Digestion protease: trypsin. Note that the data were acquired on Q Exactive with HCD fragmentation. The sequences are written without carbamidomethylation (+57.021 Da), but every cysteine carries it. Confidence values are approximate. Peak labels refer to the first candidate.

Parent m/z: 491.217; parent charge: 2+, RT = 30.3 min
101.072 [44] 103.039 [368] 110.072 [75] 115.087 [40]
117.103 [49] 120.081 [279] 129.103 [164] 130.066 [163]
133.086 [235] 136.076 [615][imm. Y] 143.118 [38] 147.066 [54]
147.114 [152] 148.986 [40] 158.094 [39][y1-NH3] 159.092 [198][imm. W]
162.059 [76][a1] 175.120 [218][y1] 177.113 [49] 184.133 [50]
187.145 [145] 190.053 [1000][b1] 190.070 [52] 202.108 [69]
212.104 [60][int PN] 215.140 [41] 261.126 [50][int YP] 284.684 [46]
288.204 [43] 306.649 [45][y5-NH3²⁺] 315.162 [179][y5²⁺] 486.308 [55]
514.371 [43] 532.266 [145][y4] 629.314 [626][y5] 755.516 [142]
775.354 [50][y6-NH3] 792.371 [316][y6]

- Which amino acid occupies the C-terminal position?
  Arginine, written R.

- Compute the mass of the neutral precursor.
  Neutral mass = 2 × (m/z − 1.00728) = 980.419 Da.

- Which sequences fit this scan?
  [+42.0106]-M[+15.9949]YPNWGR
Reliability: 95%

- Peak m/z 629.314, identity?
  That peak, m/z 629.314, is y5: the last 5 residues (PNWGR), charge 1+.

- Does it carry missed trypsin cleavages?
  The peptide contains none.

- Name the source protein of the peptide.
  YLP motif-containing protein 1 (YLPM1, P49750), residues 1 to 7.